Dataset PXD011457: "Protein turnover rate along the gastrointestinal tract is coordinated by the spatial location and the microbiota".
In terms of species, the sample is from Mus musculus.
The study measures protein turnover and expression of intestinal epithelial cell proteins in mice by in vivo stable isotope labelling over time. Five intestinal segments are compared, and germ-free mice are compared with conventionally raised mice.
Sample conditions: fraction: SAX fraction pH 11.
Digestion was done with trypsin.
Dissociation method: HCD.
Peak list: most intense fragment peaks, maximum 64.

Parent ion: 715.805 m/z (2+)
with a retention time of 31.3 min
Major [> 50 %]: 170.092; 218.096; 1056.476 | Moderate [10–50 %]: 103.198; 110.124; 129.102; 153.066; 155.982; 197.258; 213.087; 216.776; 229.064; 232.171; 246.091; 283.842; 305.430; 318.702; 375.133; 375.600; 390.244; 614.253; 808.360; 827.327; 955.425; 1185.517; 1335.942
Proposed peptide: NMETFC[Carbamidomethyl]EESRK
How sure: almost certain
Modifications: carbamidomethylation on C6
Theoretical neutral mass: 1429.5966 Da
Backbone bonds with an ion: 5 of 10
Neutral mass: 1429.595 Da
Ions assigned: a2 at 218.096; y8 at 1056.476; b2 at 246.091; b3 at 375.133; y1-H2O at 129.102; y9 at 1185.517; y7 at 955.425; y6 at 808.360; y3 at 390.244; b2-NH3 at 229.064